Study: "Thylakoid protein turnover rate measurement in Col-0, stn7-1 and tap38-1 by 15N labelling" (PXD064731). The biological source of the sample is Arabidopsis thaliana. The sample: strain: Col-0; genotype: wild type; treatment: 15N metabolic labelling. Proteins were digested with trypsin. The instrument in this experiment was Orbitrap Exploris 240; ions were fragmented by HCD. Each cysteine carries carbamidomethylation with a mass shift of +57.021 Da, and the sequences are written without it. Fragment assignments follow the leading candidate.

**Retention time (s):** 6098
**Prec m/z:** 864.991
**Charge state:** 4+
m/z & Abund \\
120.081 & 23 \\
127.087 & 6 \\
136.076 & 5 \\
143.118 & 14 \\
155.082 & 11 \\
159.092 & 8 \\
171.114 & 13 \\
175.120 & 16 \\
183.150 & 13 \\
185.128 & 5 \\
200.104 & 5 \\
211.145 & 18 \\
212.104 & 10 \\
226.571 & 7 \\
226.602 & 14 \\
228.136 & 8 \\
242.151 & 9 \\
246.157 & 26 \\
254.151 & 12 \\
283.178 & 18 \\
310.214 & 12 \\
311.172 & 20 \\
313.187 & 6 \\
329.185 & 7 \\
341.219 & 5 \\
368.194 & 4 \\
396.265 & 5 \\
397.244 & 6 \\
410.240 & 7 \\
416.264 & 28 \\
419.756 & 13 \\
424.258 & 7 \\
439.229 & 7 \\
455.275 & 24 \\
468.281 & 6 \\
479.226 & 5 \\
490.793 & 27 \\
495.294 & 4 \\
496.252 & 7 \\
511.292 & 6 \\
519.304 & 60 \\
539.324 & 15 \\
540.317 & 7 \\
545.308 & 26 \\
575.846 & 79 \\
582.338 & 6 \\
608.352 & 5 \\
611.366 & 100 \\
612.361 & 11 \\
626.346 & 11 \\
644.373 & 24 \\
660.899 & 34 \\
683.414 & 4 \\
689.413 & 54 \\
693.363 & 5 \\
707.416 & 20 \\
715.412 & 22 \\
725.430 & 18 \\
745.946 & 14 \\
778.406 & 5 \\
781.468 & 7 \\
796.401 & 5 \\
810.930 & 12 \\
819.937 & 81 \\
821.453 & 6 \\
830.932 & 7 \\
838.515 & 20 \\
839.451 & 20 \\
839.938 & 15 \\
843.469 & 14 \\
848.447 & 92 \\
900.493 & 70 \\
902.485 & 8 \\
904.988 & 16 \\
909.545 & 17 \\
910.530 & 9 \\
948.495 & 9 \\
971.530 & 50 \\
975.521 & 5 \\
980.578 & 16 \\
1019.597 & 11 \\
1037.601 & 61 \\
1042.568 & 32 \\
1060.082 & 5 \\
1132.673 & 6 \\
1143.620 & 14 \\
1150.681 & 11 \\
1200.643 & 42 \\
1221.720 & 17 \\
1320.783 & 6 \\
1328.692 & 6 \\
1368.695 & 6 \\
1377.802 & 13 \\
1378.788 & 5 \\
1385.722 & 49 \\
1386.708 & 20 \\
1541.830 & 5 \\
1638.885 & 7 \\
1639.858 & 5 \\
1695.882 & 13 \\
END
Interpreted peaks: 127.087 (int. GP-CO) | 143.118 (int. GL-CO) | 155.082 (int. GP) | 171.114 (int. GL) | 175.120 (y1+) | 183.150 (a2+) | 185.128 (int. IA) | 200.104 (int. QA) | 211.145 (b2+) | 212.104 (int. GPG) | 228.136 (int. AVG) | 242.151 (int. AGL) | 246.157 (y2+) | 254.151 (int. PGV) | 310.214 (b3+) | 311.172 (int. GPGV) | 313.187 (int. IAAG) | 329.185 (int. VSAA) | 341.219 (int. GLAV) | 397.244 (b4+) | 416.264 (y4+) | 439.229 (int. PGVGQ) | 468.281 (b5+) | 496.252 (int. PGVGQG) | 539.324 (b6+) | 545.308 (y5+) | 608.352 (b7-H2O+) | 626.346 (b7+) | 644.373 (y6+) | 693.363 (y15++) | 707.416 (b8-H2O+) | 715.412 (y7+) | 725.430 (b8+) | 810.930 (y18-H2O++) | 819.937 (y18++) | 838.515 (b9+) | 839.451 (y19-H2O++) | 839.938 (y19-NH3++) | 843.469 (y8+) | 848.447 (y19++) | 900.493 (y9+) | 904.988 (y20++) | 909.545 (b10+) | 948.495 (y21++) | 971.530 (y10+) | 975.521 (y22-NH3++) | 980.578 (b11+) | 1019.597 (b12-H2O+) | 1037.601 (b12+) | 1042.568 (y11+) | 1060.082 (y24-H2O++) | 1132.673 (b13-H2O+) | 1143.620 (y12+) | 1150.681 (b13+) | 1200.643 (y13+) | 1221.720 (b14+) | 1320.783 (b15+) | 1328.692 (y14+) | 1368.695 (y15-NH3+) | 1377.802 (b16+) | 1385.722 (y15+) | 1541.830 (y17+) | 1638.885 (y18+) | 1695.882 (y19+)
Top candidate: PLVSAASVIAAGLAVGLASIGPGVGQGTAAGQAVEGIAR (99%)
PTMs: none; Chemical formula: C151H258N44O48; Calculated monoisotopic mass: 3455.9100 Da; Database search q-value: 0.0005; Termini: one end was not made by the enzyme; Residues the ladder does not order: P1-L2, L17-A18, G23-V24, G36-I37